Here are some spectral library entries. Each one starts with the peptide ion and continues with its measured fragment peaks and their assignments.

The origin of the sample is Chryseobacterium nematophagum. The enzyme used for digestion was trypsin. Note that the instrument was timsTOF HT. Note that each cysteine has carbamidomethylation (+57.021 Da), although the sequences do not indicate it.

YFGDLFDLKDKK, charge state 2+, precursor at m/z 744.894
1178.643 | 100 y10
1487.856 | 54
663.361 | 41 y11^2
1489.882 | 27
1489.673 | 26
893.517 | 23 y7
1471.745 | 22
483.198 | 19
654.355 | 18 y11-H2O^2
1160.624 | 16 y10-H2O
631.416 | 15 y5
654.845 | 15 y11-NH3^2
705.887 | 13
715.851 | 13
692.836 | 13
283.141 | 12
568.380 | 12
609.299 | 12
489.223 | 12
693.830 | 12
337.811 | 11
493.759 | 11
483.185 | 11 b4
645.802 | 11
390.234 | 11 y3
601.291 | 11
661.325 | 11
707.389 | 11
1215.592 | 10
552.320 | 10
283.147 | 10 a2
1006.607 | 10 y8
518.331 | 10 y4
857.418 | 10
535.278 | 9
689.361 | 9
688.853 | 9
706.326 | 9
681.344 | 9
751.366 | 9
581.846 | 9
773.347 | 9
378.099 | 8
904.451 | 8
516.792 | 8
276.166 | 8
382.212 | 8
877.503 | 8
784.423 | 8
275.208 | 8 y2
529.810 | 8
722.879 | 8
264.741 | 8
548.251 | 8
580.835 | 8
615.407 | 7
769.296 | 7
641.353 | 7
569.283 | 7
698.885 | 7
724.344 | 7
1074.534 | 7
715.362 | 7
1048.535 | 7
Confidence: 0.99

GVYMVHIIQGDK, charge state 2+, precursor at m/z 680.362
1359.715 | 100
1040.557 | 36 y9
810.444 | 35 y7
602.817 | 27
560.306 | 24 y5
447.221 | 23 y4
673.379 | 23 y6
909.510 | 21 y8
602.324 | 20
319.159 | 19 y3
673.399 | 17
687.329 | 17 b6
1203.626 | 17 y10
909.524 | 15
788.415 | 13
659.340 | 12
602.308 | 11 y10^2
800.410 | 10 b7
452.203 | 10
855.402 | 9
642.310 | 9
641.311 | 9
531.238 | 8 int(YMVH)
451.196 | 8 b4
319.166 | 8
619.276 | 8
405.732 | 8 y7^2
885.471 | 7
857.453 | 7
543.257 | 7
676.339 | 7
811.463 | 6
908.399 | 6
687.340 | 6
320.155 | 6 b3
810.337 | 6
655.397 | 6
423.217 | 6
1324.665 | 5
830.389 | 5
501.248 | 5
507.272 | 5
741.314 | 5
563.305 | 5
543.277 | 5 y5-NH3
605.347 | 5
605.677 | 5
671.360 | 5 prec-H2O^2
561.320 | 5
572.248 | 5
408.217 | 5
458.181 | 5
472.758 | 5
617.279 | 5
1214.604 | 5
762.424 | 4
432.240 | 4
417.177 | 4
593.810 | 4 y10-NH3^2
672.315 | 4
402.705 | 4
977.421 | 4
657.847 | 4
907.932 | 4
Confidence: 0.99